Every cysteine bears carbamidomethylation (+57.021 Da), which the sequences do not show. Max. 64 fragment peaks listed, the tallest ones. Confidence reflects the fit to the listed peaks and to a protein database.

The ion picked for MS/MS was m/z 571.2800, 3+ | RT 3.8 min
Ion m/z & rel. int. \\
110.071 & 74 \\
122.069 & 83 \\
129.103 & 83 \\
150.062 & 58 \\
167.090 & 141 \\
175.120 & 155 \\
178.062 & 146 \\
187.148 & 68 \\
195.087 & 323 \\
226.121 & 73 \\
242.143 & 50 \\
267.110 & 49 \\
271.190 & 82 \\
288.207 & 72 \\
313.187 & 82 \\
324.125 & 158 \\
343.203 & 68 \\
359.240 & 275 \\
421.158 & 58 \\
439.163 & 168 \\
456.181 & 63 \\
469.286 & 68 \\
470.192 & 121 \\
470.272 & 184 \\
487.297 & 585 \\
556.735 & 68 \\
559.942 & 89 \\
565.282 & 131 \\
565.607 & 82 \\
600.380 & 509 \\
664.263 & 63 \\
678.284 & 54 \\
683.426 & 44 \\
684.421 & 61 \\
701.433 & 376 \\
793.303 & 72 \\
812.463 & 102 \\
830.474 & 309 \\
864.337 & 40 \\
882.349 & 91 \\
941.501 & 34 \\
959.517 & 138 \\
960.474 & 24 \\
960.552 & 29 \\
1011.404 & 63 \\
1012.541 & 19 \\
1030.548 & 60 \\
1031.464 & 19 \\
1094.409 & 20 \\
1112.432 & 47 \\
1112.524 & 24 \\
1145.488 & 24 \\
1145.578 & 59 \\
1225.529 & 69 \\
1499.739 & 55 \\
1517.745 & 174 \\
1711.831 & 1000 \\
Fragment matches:
mz,ion
1711.831,precursor
487.297,y4
600.380,y5
701.433,y6
195.087,b2
830.474,y7
359.240,y3
470.272,y4-NH3
1517.745,y13
439.163,b4
324.125,b3
175.120,y1
167.090,a2
959.517,y8
565.282,precursor-H2O^3
812.463,y7-H2O
882.349,b8
565.607,precursor-NH3^3
313.187,LQA internal
110.071,H immonium
288.207,y2
1225.529,b11
469.286,y4-H2O
556.735,b10^2
664.263,b6-H2O
1011.404,b9
1030.548,y9
1145.578,y10
1499.739,y13-H2O
267.110,HE internal
1112.432,b10
683.426,y6-H2O
864.337,b8-H2O
941.501,y8-H2O
1012.541,y9-H2O
Ranked matches:
  GHEDKDAEETLQALR (99%)
Chemical formula: C70H114N22O28; Calculated mass: 1710.8173 Da; Precursor mass error: +0.5 ppm; Residues the ladder does not order: G1-H2

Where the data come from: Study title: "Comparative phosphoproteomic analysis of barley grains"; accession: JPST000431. Experimental condition: organism: Hordeum vulgare; material: seed embryo; extract: phosphopeptide enrichment (HAMMOC). enzyme=trypsin. The mass spectrometer was TripleTOF 5600.